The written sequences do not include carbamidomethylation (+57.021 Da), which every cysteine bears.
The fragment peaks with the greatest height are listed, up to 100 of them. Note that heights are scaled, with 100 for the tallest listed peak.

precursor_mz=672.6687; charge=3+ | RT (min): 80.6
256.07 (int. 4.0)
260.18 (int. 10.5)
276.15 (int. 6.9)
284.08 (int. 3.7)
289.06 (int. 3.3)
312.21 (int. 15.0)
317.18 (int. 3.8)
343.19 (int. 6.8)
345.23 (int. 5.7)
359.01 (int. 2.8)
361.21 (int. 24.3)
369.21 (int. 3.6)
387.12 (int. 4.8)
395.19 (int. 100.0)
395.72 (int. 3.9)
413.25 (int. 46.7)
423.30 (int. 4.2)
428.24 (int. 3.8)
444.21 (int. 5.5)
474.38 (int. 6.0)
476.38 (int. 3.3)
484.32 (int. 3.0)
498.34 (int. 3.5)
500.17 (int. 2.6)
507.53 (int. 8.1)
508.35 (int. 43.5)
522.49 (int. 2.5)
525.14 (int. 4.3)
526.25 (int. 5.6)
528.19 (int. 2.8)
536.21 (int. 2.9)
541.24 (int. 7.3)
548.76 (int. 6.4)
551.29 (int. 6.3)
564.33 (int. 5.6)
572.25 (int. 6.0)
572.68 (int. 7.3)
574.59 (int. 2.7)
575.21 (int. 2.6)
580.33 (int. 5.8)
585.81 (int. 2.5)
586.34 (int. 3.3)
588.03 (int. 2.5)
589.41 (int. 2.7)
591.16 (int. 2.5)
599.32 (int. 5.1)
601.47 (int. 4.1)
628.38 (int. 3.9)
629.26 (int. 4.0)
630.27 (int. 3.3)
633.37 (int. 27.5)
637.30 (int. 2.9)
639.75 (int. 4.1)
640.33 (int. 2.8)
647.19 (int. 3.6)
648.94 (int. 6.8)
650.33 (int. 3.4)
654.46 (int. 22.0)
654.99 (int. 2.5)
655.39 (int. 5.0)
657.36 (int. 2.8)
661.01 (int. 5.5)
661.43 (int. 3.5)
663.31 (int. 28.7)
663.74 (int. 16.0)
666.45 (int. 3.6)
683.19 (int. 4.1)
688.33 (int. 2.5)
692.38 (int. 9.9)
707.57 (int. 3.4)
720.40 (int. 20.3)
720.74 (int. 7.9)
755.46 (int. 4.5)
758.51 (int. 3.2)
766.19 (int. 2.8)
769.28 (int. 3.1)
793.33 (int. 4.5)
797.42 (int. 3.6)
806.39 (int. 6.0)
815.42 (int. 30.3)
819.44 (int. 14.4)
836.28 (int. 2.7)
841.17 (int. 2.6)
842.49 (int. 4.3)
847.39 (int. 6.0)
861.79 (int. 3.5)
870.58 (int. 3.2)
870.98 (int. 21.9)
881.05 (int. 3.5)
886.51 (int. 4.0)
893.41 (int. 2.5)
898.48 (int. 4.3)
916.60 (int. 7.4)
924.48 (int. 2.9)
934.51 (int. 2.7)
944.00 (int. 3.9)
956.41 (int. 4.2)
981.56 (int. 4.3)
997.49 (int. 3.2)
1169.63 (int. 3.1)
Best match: SPAMPAHSGPYTVSPLFTR
Confidence: firm, 99%
Formula: C91H138N24O26S
Calculated monoisotopic mass: 2014.9935 Da
Error: -4.6 ppm
Backbone bonds with an ion: 10 of 18
Protein's organism: Prymnesium parvum
Precursor neutral mass: 2014.984 Da
Stretches of unproven order: S1-A3, A6-H7, S8-G9, P10-T12, P15-L16, T18-R19
Annotated peaks:
- 815.42: y15++
- 663.31: y12++
- 633.37: y5
- 870.98: b17++
- 720.40: y6
- 819.44: y7
- 692.38: b7 or b14++
- 276.15: y2
- 387.12: b4
- 423.30: y3
- 256.07: b3
- 484.32: b5
- 836.28: b9

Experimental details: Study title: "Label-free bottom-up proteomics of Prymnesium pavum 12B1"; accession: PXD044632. organism=Prymnesium parvum. Experimental condition: strain: 12B1; material: lyophilized cell pellet; extract: tryptic peptides (urea/SDS lysate). Proteins were digested with trypsin. Recorded with CID fragmentation (instrument: Orbitrap Fusion). Fragment tolerance: 0.5 m/z.